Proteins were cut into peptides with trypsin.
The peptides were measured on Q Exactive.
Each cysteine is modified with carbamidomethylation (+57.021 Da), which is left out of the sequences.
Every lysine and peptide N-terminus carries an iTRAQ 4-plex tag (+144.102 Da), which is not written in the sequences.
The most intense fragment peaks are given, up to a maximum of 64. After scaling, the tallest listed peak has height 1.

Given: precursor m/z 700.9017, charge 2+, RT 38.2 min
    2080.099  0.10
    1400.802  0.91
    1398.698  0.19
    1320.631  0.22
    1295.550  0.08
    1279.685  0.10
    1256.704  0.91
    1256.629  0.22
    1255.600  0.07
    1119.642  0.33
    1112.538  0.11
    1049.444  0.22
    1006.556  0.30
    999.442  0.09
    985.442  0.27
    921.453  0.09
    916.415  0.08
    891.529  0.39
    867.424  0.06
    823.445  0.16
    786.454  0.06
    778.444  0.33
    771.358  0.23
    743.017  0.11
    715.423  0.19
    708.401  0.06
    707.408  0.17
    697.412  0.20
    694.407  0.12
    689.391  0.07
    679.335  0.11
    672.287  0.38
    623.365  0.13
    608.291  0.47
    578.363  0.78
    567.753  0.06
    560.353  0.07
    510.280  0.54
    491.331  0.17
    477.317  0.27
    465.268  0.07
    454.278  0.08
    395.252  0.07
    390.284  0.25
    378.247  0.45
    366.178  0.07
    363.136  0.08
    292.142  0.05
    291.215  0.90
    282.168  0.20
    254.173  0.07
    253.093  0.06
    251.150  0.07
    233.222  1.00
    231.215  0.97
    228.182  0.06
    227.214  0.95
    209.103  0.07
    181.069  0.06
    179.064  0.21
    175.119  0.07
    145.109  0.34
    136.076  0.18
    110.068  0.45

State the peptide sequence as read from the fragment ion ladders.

From precursor m/z 700.9017 and charge 2+, the neutral mass comes to 1399.789 Da.

y ladder from the C-terminus, baseline water + proton = 19.018:
y1 291.215: +272.197 = K(+144.10)
y2 390.284: +99.069 = V
y3 491.331: +101.047 = T
y4 578.363: +87.032 = S
y5 707.408: +129.045 = E
y6 778.444: +71.036 = A
y7 891.529: +113.085 = L/I
y8 1006.556: +115.027 = D
y9 1119.642: +113.086 = L/I
Last y ion to whole peptide (MH+): 281.15 = H with the terminal +144.10

With a proton (1.007) as the starting point, the b ladder from the N-terminus reads:
b1 282.168: +281.161 = H with the terminal +144.10
b2 395.252: +113.084 = L/I
b3 510.280: +115.028 = D
b4 623.365: +113.085 = L/I
b5 694.407: +71.042 = A
b6 823.445: +129.038 = E

The matched peptide reads HLDLAESTVK and has a calculated mass of 1399.791 Da. These steps cannot tell L from I.

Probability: 0.99
Assignments:
whole tag: 145.109
a1+: 254.173
b1+: 282.168
y1+: 291.215
y2+: 390.284
b2+: 395.252
y3+: 491.331
b3+: 510.280
y4-H2O+: 560.353
y4+: 578.363
b4+: 623.365
y5-H2O+: 689.391
b5+: 694.407
y5+: 707.408
y6+: 778.444
b6+: 823.445
y7+: 891.529
y8+: 1006.556
y9+: 1119.642
p+: 1400.802
Probably mixed in: M(+15.99)QHDVYDYTAHTVSK (3+), giving y2+ 378.247, y3+ 477.317, b4+ 672.287, y5+ 715.423, b5+ 771.358, b7+ 1049.444